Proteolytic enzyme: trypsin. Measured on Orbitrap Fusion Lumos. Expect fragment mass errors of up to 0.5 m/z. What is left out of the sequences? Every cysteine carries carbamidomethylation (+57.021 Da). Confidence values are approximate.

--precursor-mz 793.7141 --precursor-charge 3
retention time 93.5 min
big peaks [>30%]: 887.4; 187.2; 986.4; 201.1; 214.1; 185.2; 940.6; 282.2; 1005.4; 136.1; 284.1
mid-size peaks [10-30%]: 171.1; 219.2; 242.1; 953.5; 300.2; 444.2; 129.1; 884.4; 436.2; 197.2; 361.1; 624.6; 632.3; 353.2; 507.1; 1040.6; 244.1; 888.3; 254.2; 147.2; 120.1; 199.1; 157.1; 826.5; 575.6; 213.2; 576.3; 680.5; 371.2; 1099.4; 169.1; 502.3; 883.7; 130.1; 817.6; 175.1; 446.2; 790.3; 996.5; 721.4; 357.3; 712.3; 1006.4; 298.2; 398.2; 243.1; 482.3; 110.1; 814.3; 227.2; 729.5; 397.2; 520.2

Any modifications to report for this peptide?
None to report.

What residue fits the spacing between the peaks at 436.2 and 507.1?
The gap amounts to 70.9; the matching residue is alanine (A) at residue mass 71.0.

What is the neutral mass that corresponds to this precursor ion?
Applying (m/z − 1.00728) × 3 yields 2378.120 Da.

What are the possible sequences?
1) EGLAELDQYINQHFTLACEK - 99%

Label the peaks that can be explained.
m/z 110.1: imm(H)
m/z 120.1: imm(F)
m/z 129.1: y1-18
m/z 136.1: imm(Y)
m/z 147.2: y1
m/z 169.1: b2-18
m/z 187.2: b2
m/z 254.2: y4^2
m/z 282.2: b3-18
m/z 300.2: b3
m/z 353.2: b4-18
m/z 371.2: b4
m/z 436.2: y3
m/z 482.3: b5-18
m/z 507.1: y4
m/z 624.6: y10^2
m/z 721.4: y6
m/z 826.5: y13^2
m/z 884.4: y14^2
m/z 940.6: y15^2
m/z 1005.4: y8
m/z 1006.4: y8+i
m/z 1040.6: y17^2

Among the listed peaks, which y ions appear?
y1, y3, y4, y6, y8, y10, y13, y14, y15 and y17.

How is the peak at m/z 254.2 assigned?
m/z 254.2 = y4^2; the last 4 residues (ACEK), charge 2+.

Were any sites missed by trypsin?
Missed sites: 0.